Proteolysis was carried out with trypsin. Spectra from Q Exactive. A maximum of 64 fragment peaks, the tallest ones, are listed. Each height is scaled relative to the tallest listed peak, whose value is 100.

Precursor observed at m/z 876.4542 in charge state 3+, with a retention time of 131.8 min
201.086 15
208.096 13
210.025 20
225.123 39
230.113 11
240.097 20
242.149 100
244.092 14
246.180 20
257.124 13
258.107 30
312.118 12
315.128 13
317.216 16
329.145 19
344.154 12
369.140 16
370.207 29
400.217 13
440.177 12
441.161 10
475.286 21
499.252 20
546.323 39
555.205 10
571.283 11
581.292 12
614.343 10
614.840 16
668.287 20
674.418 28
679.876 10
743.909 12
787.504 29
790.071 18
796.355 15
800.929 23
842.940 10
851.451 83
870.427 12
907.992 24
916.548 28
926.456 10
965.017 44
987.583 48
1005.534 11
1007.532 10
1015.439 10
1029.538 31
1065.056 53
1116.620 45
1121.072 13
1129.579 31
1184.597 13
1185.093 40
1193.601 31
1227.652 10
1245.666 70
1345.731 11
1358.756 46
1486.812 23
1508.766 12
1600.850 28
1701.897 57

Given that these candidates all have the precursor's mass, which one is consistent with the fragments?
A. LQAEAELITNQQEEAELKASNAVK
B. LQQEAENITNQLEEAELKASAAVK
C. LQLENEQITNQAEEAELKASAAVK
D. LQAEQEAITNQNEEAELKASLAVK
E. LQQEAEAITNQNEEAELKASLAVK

B

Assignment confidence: confident, 99%
Assigned peaks:
| m/z | ion |
|---|---|
| 246.180 | y2 |
| 317.216 | y3 |
| 475.286 | y5 |
| 546.323 | y6 |
| 674.418 | y7 |
| 787.504 | y8 |
| 916.548 | y9 |
| 987.583 | y10 |
| 1116.620 | y11 |
| 1245.666 | y12 |
| 1358.756 | y13 |
| 679.876 | y13++ |
| 1486.812 | y14 |
| 743.909 | y14++ |
| 1600.850 | y15 |
| 800.929 | y15++ |
| 1701.897 | y16 |
| 851.451 | y16++ |
| 907.992 | y17++ |
| 965.017 | y18++ |
| 1029.538 | y19++ |
| 1065.056 | y20++ |
| 1129.579 | y21++ |
| 1193.601 | y22++ |
| 242.149 | b2 |
| 370.207 | b3 |
| 499.252 | b4 |
| 926.456 | b8 |
| 1227.652 | y12-H2O |
| 842.940 | y16-NH3++ |
| 1121.072 | y21-NH3++ |
| 1184.597 | y22-H2O++ |
| 1185.093 | y22-NH3++ |
| 225.123 | b2-NH3 |
| 201.086 | int(EA) |
| 230.113 | int(ASA) |
| 240.097 | int(QE-H2O) |
| 244.092 | int(EN) |
| 257.124 | int(QQ) |
| 258.107 | int(QE) |
| 315.128 | int(AEN) |
| 329.145 | int(QEA) |
| 344.154 | int(TNQ) |